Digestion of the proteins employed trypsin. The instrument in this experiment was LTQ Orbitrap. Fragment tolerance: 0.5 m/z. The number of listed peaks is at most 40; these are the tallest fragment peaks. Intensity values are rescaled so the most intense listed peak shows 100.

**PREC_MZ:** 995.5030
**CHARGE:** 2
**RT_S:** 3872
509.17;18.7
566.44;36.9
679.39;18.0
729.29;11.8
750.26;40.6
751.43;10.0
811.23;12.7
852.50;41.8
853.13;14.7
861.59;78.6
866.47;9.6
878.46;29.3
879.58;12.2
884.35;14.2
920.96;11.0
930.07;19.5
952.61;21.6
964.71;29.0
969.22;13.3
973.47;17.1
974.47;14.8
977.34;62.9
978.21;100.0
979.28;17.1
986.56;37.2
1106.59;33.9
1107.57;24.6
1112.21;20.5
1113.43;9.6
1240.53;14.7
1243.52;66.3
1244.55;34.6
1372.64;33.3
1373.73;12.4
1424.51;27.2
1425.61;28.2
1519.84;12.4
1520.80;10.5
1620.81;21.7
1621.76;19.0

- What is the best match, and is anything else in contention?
  1. MHTTFEHDIQALGTQVR[+6.0201], 99%

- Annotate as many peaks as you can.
  509.17 = y4, 566.44 = y5, 679.39 = y6, 750.26 = y7, 878.46 = y8, 1106.59 = y10, 1243.52 = y11, 1372.64 = y12, 1519.84 = y13, 1620.81 = y14, 811.23 = y14^2, 861.59 = y15^2, 930.07 = y16^2, 884.35 = b7, 1112.21 = b9, 1240.53 = b10, 1424.51 = b12, 973.47 = y9-18, 852.50 = y15-18^2, 920.96 = y16-18^2, 729.29 = b6-18, 866.47 = b7-18, 986.56 = parent-18^2, 751.43 = y7 M+1, 879.58 = y8 M+1, 1107.57 = y10 M+1, 1244.55 = y11 M+1, 1373.73 = y12 M+1, 1425.61 = b12 M+1, 1520.80 = y13 M+1, 1621.76 = y14 M+1

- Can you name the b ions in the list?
  b7, b9, b10 and b12.

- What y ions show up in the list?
  y4, y5, y6, y7, y8, y10, y11, y12, y13, y14, y15 and y16.